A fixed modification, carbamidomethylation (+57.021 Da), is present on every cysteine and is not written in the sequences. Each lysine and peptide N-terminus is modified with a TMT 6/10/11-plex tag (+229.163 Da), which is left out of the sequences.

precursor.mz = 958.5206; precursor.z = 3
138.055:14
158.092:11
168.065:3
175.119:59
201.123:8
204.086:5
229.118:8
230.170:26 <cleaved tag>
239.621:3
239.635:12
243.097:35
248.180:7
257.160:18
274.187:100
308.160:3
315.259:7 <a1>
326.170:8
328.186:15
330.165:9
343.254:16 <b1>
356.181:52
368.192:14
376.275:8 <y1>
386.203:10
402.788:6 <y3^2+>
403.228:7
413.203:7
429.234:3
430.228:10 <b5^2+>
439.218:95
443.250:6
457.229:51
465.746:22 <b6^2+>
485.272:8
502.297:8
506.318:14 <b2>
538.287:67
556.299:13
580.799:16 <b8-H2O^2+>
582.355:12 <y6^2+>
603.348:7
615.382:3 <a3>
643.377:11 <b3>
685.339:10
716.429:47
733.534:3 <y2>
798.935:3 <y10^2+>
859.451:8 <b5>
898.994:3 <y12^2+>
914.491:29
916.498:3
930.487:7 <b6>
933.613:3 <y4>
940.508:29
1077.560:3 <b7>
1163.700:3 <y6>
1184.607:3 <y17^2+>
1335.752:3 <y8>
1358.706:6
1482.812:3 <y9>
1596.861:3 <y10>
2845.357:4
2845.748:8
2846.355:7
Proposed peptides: {"LYHSEAFTVNFGDTEEAKK": "90%"}
Mods: only the fixed ones
Elemental formula: C122[13C]12H204N27[15N]3O39
Calculated mass: 2872.5216 Da
Precursor error: +6.4 ppm
Bonds covered: 14 of 18
Observed mass: 2872.540 Da

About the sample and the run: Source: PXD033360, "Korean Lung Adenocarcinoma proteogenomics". Source species: Homo sapiens. The sample: material: lung tissue; clinical group: never-smoker lung adenocarcinoma without EGFR or ALK alteration; extract: tryptic peptides, high-pH reversed-phase fraction, global proteome; fraction: 21. Digestion enzyme: trypsin. Instrument: Q Exactive, HCD.